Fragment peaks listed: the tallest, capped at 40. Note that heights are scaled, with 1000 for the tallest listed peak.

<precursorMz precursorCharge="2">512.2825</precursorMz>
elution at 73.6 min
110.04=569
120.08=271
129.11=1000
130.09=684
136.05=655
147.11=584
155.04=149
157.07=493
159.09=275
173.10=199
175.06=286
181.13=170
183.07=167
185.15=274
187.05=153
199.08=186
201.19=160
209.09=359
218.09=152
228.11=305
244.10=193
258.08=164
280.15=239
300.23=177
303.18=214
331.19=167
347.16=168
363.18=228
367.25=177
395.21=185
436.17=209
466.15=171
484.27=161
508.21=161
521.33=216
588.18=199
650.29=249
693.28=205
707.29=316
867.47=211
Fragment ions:
imm(H): 110.04
a1: 129.11
y1: 147.11
b1: 157.07
y2-NH3: 201.19
y2: 218.09
b2: 228.11
y3: 331.19
b7++: 347.16
y7++: 363.18
b4: 436.17
y6: 588.18
b7: 693.28
y9: 867.47
Best candidate: (carb)-IAAHAADLAK (prob. 85%)
Modified residues: carbamylation on the N-terminus; Formula: C44H74N14O14; Calculated mass: 1022.5509 Da; Matched intensity: 42%; Backbone bonds with an ion: 7 of 9; Source protein: Phosphomethylpyrimidine synthase (thiC, Q8X6X9); Order taken from the database: A5-D7

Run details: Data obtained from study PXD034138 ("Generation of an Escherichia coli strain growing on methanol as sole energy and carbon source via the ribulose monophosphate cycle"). Sample source (organism): Escherichia coli. Sample details: material: cells. Digestion of the proteins employed trypsin. What were the spectra measured on? Orbitrap Fusion Lumos. Fragment tolerance: 0.5 m/z.